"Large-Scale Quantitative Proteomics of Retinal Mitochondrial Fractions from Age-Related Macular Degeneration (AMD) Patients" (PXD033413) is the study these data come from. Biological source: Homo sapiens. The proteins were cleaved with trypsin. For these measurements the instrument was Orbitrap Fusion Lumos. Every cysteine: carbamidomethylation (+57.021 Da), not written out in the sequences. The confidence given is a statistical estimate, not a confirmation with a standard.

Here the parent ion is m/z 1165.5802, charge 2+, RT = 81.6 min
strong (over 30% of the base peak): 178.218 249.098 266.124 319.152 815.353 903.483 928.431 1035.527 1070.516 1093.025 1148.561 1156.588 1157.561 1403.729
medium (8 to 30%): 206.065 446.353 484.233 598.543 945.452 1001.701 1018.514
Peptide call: HQAFMAELAANKDWLDKVDK
Probability: 90%
Explained intensity: 52% | Bonds covered: 7 of 19 | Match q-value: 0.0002 | Species: Homo sapiens | Measured neutral mass: 2329.146 Da
Fragment matches: y7 903.483, y8 +D 1018.514, b2 +HQ 266.124, b4 +AF 484.233, b7 +MAE 815.353, b8 +L 928.431, b10 +AA 1070.516, b2-NH3 249.098, b3-H2O 319.152, precursor-H2O++ 1156.588